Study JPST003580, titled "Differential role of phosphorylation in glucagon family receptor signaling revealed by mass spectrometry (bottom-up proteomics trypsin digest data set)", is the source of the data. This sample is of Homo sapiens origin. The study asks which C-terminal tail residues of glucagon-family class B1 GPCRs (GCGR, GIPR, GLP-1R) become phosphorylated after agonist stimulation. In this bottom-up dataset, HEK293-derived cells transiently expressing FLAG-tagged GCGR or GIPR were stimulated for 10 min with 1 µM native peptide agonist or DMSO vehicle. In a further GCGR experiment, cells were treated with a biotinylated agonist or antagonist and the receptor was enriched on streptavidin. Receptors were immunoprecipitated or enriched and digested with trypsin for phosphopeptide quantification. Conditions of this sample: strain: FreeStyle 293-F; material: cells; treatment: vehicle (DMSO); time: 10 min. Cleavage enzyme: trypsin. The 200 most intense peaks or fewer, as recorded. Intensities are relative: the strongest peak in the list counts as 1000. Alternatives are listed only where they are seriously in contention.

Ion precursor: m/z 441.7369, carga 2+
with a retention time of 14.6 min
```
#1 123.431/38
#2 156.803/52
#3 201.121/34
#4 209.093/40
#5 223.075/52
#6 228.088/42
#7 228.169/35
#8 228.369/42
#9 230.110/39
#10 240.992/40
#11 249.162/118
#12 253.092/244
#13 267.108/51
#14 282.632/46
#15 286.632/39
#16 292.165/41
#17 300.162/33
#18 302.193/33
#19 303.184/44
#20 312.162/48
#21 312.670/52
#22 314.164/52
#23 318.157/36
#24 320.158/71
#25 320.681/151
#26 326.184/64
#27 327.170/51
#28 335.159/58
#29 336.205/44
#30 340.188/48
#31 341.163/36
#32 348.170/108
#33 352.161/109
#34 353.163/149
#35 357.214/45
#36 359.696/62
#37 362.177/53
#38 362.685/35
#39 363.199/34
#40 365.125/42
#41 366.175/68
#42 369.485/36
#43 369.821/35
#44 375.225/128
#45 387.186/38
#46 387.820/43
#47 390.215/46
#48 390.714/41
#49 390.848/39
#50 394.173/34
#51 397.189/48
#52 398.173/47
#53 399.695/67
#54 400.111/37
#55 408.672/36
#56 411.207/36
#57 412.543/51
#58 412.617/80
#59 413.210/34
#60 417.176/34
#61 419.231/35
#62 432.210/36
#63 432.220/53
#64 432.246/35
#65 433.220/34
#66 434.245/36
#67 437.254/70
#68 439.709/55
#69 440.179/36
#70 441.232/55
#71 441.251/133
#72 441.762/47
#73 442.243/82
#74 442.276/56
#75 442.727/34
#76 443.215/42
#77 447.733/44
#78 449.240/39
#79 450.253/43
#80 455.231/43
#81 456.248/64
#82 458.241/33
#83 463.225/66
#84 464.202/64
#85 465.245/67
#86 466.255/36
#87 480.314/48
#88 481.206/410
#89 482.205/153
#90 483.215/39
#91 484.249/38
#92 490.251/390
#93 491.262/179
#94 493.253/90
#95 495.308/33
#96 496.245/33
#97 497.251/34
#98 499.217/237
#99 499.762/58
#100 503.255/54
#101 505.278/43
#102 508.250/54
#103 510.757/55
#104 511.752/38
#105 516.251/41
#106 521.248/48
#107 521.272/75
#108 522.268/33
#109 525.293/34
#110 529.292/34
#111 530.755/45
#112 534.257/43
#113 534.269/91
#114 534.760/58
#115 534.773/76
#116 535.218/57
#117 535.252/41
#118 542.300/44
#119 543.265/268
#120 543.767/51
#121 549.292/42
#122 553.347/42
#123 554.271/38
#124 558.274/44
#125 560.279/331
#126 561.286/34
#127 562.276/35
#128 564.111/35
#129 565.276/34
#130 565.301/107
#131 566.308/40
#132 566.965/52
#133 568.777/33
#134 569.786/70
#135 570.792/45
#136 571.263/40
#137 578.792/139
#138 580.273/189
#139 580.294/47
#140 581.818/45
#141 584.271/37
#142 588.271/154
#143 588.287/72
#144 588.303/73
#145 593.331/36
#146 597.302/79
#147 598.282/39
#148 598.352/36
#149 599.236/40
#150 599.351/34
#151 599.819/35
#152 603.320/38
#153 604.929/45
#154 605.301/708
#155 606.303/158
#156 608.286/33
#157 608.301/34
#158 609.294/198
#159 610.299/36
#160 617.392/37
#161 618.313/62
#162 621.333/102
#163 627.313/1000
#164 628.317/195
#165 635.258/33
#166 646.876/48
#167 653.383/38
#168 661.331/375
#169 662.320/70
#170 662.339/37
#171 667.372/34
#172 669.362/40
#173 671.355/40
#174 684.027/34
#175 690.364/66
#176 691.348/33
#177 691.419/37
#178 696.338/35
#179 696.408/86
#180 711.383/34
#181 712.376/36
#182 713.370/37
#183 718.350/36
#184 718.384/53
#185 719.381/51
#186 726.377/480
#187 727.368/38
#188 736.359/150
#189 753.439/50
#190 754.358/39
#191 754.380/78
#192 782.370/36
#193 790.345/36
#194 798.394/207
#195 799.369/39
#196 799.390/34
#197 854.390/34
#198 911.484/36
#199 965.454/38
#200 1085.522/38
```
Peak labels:
a2	228.17
y5++	314.16
internal-VHD	352.16
y3-H2O	357.21
internal-HDL	366.18
y3	375.23
internal-VHDL	465.25
internal-HDLD	481.21
internal-HDLD 13C	482.21
y4	490.25
b4	508.25
b5-H2O	603.32
y5-H2O	609.29
y5-H2O 13C	610.30
b5	621.33
y5	627.31
y5 13C	628.32
b6-H2O	718.35
y6	726.38
b6	736.36
Rank 1: [Carbamidomethyl]-VVHDLDK - fair